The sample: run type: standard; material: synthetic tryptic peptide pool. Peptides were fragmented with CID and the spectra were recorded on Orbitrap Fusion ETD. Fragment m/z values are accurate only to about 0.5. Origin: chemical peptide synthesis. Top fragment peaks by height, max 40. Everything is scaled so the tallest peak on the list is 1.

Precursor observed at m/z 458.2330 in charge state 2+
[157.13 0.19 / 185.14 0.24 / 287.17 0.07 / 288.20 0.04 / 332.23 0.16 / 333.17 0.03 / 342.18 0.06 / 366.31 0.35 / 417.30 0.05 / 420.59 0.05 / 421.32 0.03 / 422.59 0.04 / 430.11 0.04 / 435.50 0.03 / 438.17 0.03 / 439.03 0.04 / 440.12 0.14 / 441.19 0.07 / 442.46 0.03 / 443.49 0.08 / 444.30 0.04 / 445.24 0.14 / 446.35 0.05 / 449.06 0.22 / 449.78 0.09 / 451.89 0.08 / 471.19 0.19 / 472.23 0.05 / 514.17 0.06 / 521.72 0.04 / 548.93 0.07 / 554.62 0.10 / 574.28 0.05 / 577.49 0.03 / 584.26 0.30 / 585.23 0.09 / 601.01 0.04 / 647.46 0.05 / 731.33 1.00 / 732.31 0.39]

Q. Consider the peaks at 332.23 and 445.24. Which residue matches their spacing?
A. The gap equals 113.01 and corresponds to leucine or isoleucine (L/I), which has a residue mass of 113.08.

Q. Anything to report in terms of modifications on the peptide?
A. Nope.

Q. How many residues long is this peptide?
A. It has 8 residues.

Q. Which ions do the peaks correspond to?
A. 342.18 = y_3+; 471.19 = y_4+; 584.26 = y_5+; 731.33 = y_6+; 366.31 = y_6++; 185.14 = b_2+; 332.23 = b_3+; 445.24 = b_4+; 574.28 = b_5+; 157.13 = a_2+; 417.30 = a_4+; 449.06 = prec-H2O++; 446.35 = b_4+ iso1; 472.23 = y_4+ iso1; 585.23 = y_5+ iso1; 732.31 = y_6+ iso1

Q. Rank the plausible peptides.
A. ALFLEHEG (99%)